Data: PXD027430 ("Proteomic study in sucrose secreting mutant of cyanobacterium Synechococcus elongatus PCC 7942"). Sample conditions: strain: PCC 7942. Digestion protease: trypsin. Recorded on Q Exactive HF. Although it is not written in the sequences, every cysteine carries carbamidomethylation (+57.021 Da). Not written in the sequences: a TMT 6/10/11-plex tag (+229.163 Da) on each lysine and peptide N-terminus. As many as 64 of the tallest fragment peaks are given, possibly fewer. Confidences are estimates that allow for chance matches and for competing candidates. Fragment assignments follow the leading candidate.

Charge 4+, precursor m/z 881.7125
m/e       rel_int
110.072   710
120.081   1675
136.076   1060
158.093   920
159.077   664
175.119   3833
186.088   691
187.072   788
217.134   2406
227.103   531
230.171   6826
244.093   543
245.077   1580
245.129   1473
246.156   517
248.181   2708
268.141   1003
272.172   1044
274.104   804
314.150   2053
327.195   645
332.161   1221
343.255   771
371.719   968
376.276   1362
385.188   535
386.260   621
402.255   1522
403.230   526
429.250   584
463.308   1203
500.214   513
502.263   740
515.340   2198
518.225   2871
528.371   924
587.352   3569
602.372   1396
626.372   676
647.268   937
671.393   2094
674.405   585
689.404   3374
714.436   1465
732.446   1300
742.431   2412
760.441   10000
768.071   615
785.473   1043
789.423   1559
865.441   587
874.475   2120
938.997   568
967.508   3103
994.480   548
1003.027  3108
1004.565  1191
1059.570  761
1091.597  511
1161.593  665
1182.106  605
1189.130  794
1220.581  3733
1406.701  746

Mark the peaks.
{"175.119": "y1", "403.230": "y3", "587.352": "y5", "865.441": "y7", "994.480": "y8", "1220.581": "y10", "789.423": "y11++", "874.475": "y13++", "938.997": "y14++", "967.508": "y15++", "1003.027": "y16++", "1059.570": "y17++", "402.255": "b2", "515.340": "b3", "602.372": "b4", "689.404": "b5", "760.441": "b6", "1004.565": "b8", "1091.597": "b9", "1406.701": "b12", "158.093": "y1-NH3", "671.393": "b5-H2O", "742.431": "b6-H2O", "732.446": "a6", "159.077": "SA internal", "187.072": "AD internal", "217.134": "PF-CO internal", "227.103": "PE internal", "244.093": "GEG internal", "245.077": "DE internal", "245.129": "PF internal", "274.104": "SAD internal", "314.150": "PFS-H2O internal", "332.161": "PFS internal", "518.225": "PFSAD internal", "528.371": "GIK internal", "647.268": "PFSADE internal", "120.081": "Imm-F", "136.076": "Imm-Y", "230.171": "intact tag"}

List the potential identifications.
TAISSAPFSADEIAGEGIKPEEYDAIVER - 99%